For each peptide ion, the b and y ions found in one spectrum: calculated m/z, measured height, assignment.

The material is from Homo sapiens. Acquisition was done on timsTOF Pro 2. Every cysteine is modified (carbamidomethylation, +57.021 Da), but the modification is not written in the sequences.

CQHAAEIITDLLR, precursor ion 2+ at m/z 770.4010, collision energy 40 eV
	peak 289.096 I=299 = b2
	peak 401.287 I=379 = y3
	peak 426.155 I=999 = b3
	peak 497.193 I=782 = b4
	peak 516.314 I=237 = y4
	peak 568.230 I=290 = b5
	peak 617.362 I=441 = y5
	peak 697.272 I=105 = b6
	peak 730.446 I=465 = y6
	peak 810.356 I=225 = b7
	peak 843.530 I=324 = y7
	peak 923.440 I=182 = b8
	peak 972.572 I=664 = y8
	peak 1024.488 I=168 = b9
	peak 1043.609 I=671 = y9
	peak 1114.647 I=502 = y10
	peak 1139.515 I=171 = b10
	peak 1251.706 I=217 = y11
	peak 1252.599 I=85 = b11
	peak 1365.683 I=102 = b12

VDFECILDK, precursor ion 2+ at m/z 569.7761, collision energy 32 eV
	peak 375.224 I=999 = y3
	peak 488.308 I=999 = y4
	peak 648.339 I=678 = y5
	peak 764.328 I=614 = b6
	peak 777.381 I=697 = y6
	peak 924.450 I=458 = y7
	peak 1039.476 I=403 = y8

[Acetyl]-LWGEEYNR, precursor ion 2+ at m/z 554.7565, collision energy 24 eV
	peak 289.162 I=199 = y2
	peak 399.203 I=582 = b3
	peak 528.245 I=283 = b4
	peak 581.268 I=510 = y4
	peak 710.310 I=999 = y5
	peak 820.351 I=36 = b6
	peak 934.394 I=112 = b7

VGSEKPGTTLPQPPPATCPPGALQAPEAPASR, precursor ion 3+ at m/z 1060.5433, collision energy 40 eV
	peak 430.241 I=842 = y4
	peak 681.362 I=809 = y14++
	peak 727.373 I=743 = y7
	peak 761.378 I=454 = y15++
	peak 909.956 I=702 = b18++
	peak 992.999 I=999 = y20++
	peak 1067.573 I=149 = b11
	peak 1105.555 I=182 = y22++

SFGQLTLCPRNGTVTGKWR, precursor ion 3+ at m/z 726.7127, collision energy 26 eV
	peak 634.320 I=991 = b6
	peak 636.352 I=631 = y11++
	peak 716.367 I=999 = y12++
	peak 716.854 I=125 = b13++
	peak 747.404 I=979 = b7
	peak 772.909 I=744 = y13++
	peak 907.434 I=321 = b8
	peak 909.470 I=564 = b17++
	peak 1271.697 I=411 = y11

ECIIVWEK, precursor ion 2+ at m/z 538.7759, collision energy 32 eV
	peak 276.155 I=901 = y2
	peak 403.165 I=993 = b3
	peak 462.235 I=723 = y3
	peak 561.303 I=705 = y4
	peak 674.387 I=999 = y5
	peak 787.471 I=674 = y6

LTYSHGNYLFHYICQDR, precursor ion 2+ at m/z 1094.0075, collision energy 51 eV
	peak 578.235 I=648 = y4
	peak 602.293 I=417 = b5
	peak 691.319 I=661 = y5
	peak 936.421 I=404 = b8
	peak 991.441 I=562 = y7
	peak 1049.505 I=999 = b9
	peak 1138.510 I=251 = y8
	peak 1251.594 I=132 = y9

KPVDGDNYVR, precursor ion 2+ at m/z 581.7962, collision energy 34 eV
	peak 325.223 I=455 = b3
	peak 437.251 I=278 = y3
	peak 551.294 I=463 = y4
	peak 612.299 I=564 = b6
	peak 723.342 I=226 = y6
	peak 838.369 I=995 = y7
	peak 937.437 I=391 = y8
	peak 1034.490 I=999 = y9

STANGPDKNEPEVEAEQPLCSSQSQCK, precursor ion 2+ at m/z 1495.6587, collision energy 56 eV
	peak 307.143 I=999 = y2
	peak 771.363 I=796 = b8
	peak 1014.449 I=578 = b10
	peak 1111.501 I=531 = b11
	peak 1468.655 I=546 = b14

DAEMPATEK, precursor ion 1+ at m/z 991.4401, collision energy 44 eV
	peak 545.293 I=283 = y5
	peak 615.244 I=584 = b6
	peak 676.333 I=999 = y6
	peak 805.376 I=396 = y7
	peak 876.413 I=264 = y8